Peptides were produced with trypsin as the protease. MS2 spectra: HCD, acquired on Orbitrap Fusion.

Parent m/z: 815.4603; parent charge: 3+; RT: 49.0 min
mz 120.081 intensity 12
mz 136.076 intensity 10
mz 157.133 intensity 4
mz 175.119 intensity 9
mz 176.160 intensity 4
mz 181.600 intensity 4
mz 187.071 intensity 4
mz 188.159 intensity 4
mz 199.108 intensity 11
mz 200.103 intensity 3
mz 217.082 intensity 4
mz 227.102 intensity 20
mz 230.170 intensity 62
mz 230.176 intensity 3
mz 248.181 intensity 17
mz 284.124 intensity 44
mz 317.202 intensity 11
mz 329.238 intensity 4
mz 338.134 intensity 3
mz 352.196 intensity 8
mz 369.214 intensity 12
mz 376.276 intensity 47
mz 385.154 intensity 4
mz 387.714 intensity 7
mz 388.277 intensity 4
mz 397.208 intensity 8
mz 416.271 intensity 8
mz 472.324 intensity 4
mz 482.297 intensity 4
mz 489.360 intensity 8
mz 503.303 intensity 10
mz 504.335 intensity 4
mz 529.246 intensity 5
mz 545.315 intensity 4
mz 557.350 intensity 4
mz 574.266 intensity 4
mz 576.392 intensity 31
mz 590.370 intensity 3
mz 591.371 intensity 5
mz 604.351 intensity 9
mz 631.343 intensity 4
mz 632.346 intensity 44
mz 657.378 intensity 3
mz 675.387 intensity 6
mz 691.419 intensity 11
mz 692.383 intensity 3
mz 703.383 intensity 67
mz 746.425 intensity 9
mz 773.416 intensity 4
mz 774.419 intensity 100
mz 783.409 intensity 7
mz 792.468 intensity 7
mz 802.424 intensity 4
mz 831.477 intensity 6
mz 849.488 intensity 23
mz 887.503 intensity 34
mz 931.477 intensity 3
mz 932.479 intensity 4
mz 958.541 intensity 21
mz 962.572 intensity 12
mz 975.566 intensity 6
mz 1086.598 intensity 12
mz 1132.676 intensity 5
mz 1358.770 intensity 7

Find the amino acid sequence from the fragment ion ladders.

The precursor has m/z 815.4603 and charge 3+, which gives a neutral mass of 2443.359 Da.

y series, C-terminal residue first, counted from water plus a proton (19.018):
y1 376.276: +357.258 = K(+229.16)
y2 489.360: +113.084 = L/I
y3 576.392: +87.032 = S
y4 691.419: +115.027 = D
y5 792.468: +101.049 = T
y6 849.488: +57.020 = G
y7 962.572: +113.084 = L/I
y9 1132.676: +170.104 = a mass that would fit A + V, or G + L/I
y11 1358.770: +226.094 = a mass that would fit E + P
From the last y ion to the intact peptide (MH+): 1085.60 = residues not identified by this step

With a proton (1.007) as the starting point, the b ladder from the N-terminus reads:
b1 317.202: +316.195 = S with the terminal +229.16
b2 416.271: +99.069 = V
b3 503.303: +87.032 = S
b4 632.346: +129.043 = E
b5 703.383: +71.037 = A
b6 774.419: +71.036 = A
b7 887.503: +113.084 = L/I
b8 958.541: +71.038 = A
b9 1086.598: +128.057 = Q

The steps fix (+229.16)-SVSEAALAQ[226.094][170.104]LGTDSLK(+229.16), where a mass stands for residues that they leave open. I and L are not distinguished.

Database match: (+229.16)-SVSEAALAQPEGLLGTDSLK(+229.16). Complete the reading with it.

PE weighs 226.095, for the gap of 226.094.
GL weighs 170.106, for the gap of 170.104.
Total: 2443.358 Da calculated, 2443.359 Da from the precursor.

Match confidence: 0.99
Ion assignments:
y1: 376.276
y2: 489.360
y3: 576.392
y4: 691.419
y5: 792.468
y6: 849.488
y7: 962.572
y9: 1132.676
y11: 1358.770
b1: 317.202
b2: 416.271
b3: 503.303
b4: 632.346
b5: 703.383
b6: 774.419
b7: 887.503
b8: 958.541
b9: 1086.598
y6-H2O: 831.477
a2: 388.277
a4: 604.351
a5: 675.387
a6: 746.425
int(EG): 187.071
int(PE-CO): 199.108
int(AQ): 200.103
int(SE): 217.082
int(PE): 227.102
int(PEG): 284.124
int(PEGL): 397.208
whole tag: 230.170